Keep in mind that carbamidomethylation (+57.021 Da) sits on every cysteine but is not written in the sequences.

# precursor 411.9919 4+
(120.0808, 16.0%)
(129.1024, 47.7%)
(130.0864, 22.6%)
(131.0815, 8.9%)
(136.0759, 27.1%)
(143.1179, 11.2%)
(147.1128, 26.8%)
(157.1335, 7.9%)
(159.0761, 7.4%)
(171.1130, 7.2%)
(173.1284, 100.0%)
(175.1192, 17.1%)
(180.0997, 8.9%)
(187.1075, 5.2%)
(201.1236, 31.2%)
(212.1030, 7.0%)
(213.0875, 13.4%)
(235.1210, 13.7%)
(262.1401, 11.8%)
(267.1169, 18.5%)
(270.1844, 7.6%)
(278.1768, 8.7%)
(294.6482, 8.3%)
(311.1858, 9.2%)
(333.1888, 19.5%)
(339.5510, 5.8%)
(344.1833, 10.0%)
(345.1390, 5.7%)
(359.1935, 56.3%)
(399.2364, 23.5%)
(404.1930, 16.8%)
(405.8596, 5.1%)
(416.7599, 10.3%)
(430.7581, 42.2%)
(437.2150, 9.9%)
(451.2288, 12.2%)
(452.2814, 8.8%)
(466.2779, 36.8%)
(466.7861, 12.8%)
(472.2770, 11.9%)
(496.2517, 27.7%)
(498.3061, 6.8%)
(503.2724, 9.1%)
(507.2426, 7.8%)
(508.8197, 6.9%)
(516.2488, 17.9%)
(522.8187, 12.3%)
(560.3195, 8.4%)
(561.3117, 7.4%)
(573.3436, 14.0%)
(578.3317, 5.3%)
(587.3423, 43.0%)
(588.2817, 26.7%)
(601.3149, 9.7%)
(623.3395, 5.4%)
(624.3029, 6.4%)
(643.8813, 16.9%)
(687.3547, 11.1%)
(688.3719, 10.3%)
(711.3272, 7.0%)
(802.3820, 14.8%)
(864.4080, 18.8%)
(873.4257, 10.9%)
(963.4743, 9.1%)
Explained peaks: y1 +K (147.1128) | y2 +D (262.1401) | y3 +P (359.1935) | y3^2+ (180.0997) | y4 +L (472.2770) | y5 +E (601.3149) | b3 +RLE (399.2364) | b4 +V (498.3061) | b7^2+ +KPH (430.7581) | b8^2+ +A (466.2779) | b8^3+ (311.1858) | b9^2+ +L (522.8187) | b10^2+ +E (587.3423) | b11^2+ +L (643.8813) | y1-H2O (129.1024) | y1-NH3 (130.0864) | b10-H2O^2+ (578.3317) | int HALE (451.2288)
Best hit: RLEVKPHALELPDK
Confidence in the match: very strong
Other candidates: -
Modified residues: none
Molecular formula: C74H125N21O21
Share of listed intensity explained: 39%
Bond coverage: 9 of 13
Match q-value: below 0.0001
Protein: Ribosomal protein uL30-like (RPL7L1, Q6DKI1)
Taxon: Homo sapiens
Order taken from the database: R1-E3, K5-H7

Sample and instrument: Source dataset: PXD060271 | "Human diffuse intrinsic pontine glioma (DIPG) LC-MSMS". The sample was obtained from Homo sapiens. Conditions of this sample: material: cells; extract: anti-Flag immunoprecipitation. Proteolysis was carried out with trypsin. Instrument: Q Exactive HF; fragmentation: HCD.